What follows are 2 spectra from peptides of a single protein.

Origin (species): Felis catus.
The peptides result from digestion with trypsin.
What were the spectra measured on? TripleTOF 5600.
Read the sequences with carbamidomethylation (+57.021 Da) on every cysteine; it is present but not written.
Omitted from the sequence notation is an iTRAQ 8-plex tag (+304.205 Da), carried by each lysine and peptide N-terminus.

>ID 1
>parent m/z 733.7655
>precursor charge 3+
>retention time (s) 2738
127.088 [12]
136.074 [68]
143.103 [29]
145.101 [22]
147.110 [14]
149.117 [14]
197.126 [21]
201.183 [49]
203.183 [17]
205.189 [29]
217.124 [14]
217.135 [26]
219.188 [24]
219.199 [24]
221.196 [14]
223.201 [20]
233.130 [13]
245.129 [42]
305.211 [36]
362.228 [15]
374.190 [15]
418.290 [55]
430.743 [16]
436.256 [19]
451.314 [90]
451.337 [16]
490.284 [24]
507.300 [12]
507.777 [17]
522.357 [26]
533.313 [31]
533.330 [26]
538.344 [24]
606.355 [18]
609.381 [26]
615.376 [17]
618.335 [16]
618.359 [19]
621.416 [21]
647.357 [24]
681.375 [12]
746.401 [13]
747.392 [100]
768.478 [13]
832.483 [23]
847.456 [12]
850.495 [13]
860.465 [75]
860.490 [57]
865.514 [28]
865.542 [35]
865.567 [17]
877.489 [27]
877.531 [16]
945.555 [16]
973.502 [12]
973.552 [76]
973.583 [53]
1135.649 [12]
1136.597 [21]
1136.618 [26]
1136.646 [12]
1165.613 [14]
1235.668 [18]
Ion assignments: [(451.314, "y1"), (522.357, "y2"), (621.416, "y3"), (768.478, "y4"), (865.542, "y5"), (362.228, "b1"), (490.284, "b2"), (618.359, "b3"), (747.392, "b4"), (860.490, "b5"), (973.552, "b6"), (1136.618, "b7"), (1235.668, "b8"), (945.555, "a6"), (136.074, "immonium Y"), (305.211, "cleaved tag")]
Match: GQQELLYVVPFVAK
Probability correct: 99%

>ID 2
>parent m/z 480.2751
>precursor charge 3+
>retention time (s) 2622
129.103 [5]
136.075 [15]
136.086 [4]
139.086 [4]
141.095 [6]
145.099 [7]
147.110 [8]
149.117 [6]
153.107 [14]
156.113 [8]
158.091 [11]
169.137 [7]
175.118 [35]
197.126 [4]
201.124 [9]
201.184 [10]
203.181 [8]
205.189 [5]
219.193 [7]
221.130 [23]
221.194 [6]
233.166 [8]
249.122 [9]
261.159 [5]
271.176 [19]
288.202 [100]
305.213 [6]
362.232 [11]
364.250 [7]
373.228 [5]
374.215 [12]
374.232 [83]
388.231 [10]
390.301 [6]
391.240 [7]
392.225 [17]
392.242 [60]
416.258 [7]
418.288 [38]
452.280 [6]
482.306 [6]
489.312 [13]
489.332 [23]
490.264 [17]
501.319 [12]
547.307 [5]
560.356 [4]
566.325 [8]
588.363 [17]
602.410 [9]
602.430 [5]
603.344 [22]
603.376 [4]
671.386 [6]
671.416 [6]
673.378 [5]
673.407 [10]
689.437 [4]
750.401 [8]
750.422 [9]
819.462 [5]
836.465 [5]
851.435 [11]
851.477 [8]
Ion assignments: [(175.118, "y1"), (288.202, "y2"), (490.264, "y4"), (603.344, "y5"), (750.422, "y6"), (851.477, "y7"), (392.242, "b1"), (588.363, "b3"), (158.091, "y1-NH3"), (271.176, "y2-NH3"), (364.250, "a1"), (305.213, "cleaved tag")]
Match: SPVTFLSDLR
Probability correct: 99%

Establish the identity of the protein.
CCR4-NOT transcription complex subunit 1 (CNOT1, A0ABI7VZ54).